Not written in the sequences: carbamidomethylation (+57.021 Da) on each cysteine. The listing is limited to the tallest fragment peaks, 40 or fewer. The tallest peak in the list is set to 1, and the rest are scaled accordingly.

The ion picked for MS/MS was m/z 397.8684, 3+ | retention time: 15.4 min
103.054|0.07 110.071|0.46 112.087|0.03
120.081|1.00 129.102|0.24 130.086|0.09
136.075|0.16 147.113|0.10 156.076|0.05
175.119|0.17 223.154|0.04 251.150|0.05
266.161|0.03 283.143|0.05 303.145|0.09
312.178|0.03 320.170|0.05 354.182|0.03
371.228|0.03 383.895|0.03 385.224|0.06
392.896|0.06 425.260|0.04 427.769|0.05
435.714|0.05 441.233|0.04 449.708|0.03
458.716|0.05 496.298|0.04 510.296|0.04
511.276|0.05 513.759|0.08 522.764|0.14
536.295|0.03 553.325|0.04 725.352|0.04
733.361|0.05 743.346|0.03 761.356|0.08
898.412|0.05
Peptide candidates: {"FYRPENTHK": 0.99}
PTMs: none
Molecular formula: C54H78N16O15
Monoisotopic mass: 1190.5833 Da
Bonds covered: 5 of 8
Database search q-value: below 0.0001
Source protein: DNA (cytosine-5)-methyltransferase 1 (DNMT1, P26358)
Protein positions: 1021-1029
Protein's organism: Homo sapiens
Measured neutral mass: 1190.583 Da
Interpreted peaks: {"immonium F": 120.081, "immonium H": 110.071, "y1-H2O": 129.102, "immonium Y": 136.075, "y8 2+": 522.764, "y1": 147.113, "y1-NH3": 130.086, "y8-H2O 2+": 513.759, "y3": 385.224, "internal-YR": 320.170, "a2": 283.143, "y7 2+": 441.233, "y6": 725.352, "y6-H2O 2+": 354.182, "y2-H2O": 266.161, "immonium R-NH3": 112.087}

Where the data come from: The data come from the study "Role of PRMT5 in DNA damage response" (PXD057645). In terms of species, the sample is from Homo sapiens. The sample: treatment: untreated. Enzyme: trypsin. How were the spectra acquired? On Orbitrap Exploris 240, using HCD.